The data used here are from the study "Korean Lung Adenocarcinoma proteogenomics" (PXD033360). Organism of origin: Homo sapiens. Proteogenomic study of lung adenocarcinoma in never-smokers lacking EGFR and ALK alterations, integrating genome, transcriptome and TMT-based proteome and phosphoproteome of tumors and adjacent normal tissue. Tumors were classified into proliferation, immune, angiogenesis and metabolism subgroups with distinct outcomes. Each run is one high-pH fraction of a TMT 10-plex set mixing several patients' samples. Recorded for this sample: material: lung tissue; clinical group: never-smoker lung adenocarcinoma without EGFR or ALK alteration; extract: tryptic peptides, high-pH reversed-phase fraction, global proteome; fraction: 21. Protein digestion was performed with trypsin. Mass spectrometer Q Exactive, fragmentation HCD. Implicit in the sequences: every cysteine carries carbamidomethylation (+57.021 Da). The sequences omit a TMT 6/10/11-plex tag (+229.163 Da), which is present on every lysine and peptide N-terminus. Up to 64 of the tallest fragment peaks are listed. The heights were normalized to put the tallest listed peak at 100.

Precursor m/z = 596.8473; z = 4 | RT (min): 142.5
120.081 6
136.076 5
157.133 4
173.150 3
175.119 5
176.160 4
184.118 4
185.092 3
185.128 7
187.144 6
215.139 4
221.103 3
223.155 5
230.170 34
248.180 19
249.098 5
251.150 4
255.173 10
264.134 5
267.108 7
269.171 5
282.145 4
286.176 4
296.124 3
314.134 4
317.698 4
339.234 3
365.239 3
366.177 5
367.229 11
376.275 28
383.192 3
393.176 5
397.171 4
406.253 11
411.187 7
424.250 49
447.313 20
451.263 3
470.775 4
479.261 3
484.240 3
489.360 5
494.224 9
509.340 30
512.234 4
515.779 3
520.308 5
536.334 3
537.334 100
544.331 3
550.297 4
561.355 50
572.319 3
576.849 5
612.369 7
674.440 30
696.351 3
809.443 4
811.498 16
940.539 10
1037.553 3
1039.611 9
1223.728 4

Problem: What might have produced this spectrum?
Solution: HGLPPSETIAIVEHINAK 99%

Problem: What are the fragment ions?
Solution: 537.334: b3; 561.355: y3; 424.250: b2; 230.170: whole tag; 509.340: a3; 674.440: y4; 376.275: y1; 447.313: y2; 811.498: y5; 367.229: b1; 406.253: y5^2; 940.539: y6; 1039.611: y7; 185.128: int(IA); 612.369: y9^2; 411.187: int(PPSE); 267.108: int(EH); 187.144: int(TI-CO); 366.177: int(VEH); 264.134: int(PPS-H2O); 223.155: int(HI-CO); 520.308: y7^2; 576.849: y8^2; 269.171: b3^2; 249.098: int(EH-H2O); 1223.728: y9; 512.234: int(PPSET); 251.150: int(HI); 157.133: int(IA-CO); 286.176: int(TIA); 314.134: int(PSE); 282.145: int(PPS); 317.698: b4^2; 215.139: int(TI); 184.118: b1^2; 470.775: y6^2; 515.779: b8-H2O^2; 544.331: y3-NH3; 572.319: b9-H2O^2; 185.092: int(PS); 296.124: int(PSE-H2O); 479.261: int(IVEH); 339.234: a1

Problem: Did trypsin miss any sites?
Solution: Zero missed sites.

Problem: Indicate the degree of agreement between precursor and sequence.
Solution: theoretical_mz=596.8480; error=-1.2 ppm.